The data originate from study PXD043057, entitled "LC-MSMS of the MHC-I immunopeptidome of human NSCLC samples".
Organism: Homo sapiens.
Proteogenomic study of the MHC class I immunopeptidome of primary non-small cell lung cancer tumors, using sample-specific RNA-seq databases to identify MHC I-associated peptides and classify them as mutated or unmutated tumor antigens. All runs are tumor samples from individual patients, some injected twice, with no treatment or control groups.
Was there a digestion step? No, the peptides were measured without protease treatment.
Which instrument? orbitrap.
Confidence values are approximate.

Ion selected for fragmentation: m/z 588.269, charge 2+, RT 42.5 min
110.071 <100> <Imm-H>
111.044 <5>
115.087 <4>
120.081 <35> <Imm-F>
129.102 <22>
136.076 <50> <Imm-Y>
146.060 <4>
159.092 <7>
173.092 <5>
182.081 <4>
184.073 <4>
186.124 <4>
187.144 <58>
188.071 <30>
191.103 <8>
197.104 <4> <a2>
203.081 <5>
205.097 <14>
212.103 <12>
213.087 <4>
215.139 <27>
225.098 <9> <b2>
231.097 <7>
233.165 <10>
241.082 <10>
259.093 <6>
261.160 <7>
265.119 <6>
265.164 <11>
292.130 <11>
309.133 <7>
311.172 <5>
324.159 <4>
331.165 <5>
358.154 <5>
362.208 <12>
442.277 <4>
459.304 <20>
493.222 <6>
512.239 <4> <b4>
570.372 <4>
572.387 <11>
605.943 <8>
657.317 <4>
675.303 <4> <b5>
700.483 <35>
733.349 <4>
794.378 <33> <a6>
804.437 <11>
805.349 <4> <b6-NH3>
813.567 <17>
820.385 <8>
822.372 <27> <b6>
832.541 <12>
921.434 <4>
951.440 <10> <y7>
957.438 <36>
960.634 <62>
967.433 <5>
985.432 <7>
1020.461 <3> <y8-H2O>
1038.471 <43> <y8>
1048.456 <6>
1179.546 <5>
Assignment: HSMRYFFTS
Confidence: confident
PTMs: none
Chemical formula: C54H74N14O14S
Explained intensity: 36%
Bond coverage: 5 of 8
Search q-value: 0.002